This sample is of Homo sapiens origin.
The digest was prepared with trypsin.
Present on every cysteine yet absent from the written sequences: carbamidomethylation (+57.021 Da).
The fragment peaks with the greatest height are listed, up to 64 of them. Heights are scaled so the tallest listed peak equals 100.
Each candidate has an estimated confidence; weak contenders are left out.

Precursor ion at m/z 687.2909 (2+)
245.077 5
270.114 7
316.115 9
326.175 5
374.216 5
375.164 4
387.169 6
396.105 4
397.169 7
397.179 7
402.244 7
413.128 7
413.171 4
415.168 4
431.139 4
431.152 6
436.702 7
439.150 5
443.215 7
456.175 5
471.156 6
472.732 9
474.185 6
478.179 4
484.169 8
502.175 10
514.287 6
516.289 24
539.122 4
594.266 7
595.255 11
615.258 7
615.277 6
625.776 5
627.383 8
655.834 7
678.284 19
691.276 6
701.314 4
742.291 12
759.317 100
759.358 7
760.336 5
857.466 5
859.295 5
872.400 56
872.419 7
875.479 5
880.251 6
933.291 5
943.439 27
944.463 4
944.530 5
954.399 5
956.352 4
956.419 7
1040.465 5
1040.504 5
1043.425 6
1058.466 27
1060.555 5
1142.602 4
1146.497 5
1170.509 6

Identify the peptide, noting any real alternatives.
* DAEDALY(+79.97)NLNR (secure, 99%)

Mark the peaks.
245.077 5 int. ED
270.114 7 none
316.115 9 b3
326.175 5 none
374.216 5 none
375.164 4 none
387.169 6 none
396.105 4 none
397.169 7 none
397.179 7 none
402.244 7 y3
413.128 7 b4-H2O
413.171 4 none
415.168 4 none
431.139 4 b4
431.152 6 none
436.702 7 y6 2+
439.150 5 none
443.215 7 none
456.175 5 none
471.156 6 none
472.732 9 none
474.185 6 a5
478.179 4 none
484.169 8 b5-H2O
502.175 10 b5
514.287 6 none
516.289 24 y4
539.122 4 none
594.266 7 y9 2+
595.255 11 none
615.258 7 b6
615.277 6 none
625.776 5 none
627.383 8 none
655.834 7 none
678.284 19 precursor-H2O 2+
691.276 6 none
701.314 4 none
742.291 12 y5-NH3
759.317 100 y5
759.358 7 none
760.336 5 none
857.466 5 none
859.295 5 none
872.400 56 y6
872.419 7 none
875.479 5 none
880.251 6 none
933.291 5 none
943.439 27 y7
944.463 4 none
944.530 5 none
954.399 5 none
956.352 4 none
956.419 7 none
1040.465 5 y8-H2O
1040.504 5 none
1043.425 6 none
1058.466 27 y8
1060.555 5 none
1142.602 4 none
1146.497 5 none
1170.509 6 none

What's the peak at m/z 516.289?
The ion y4 gives the peak at m/z 516.289; it corresponds to the last 4 residues (NLNR), charge 1+.

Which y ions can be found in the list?
y3, y4, y5, y6, y7, y8 and y9.

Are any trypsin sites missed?
No site was missed.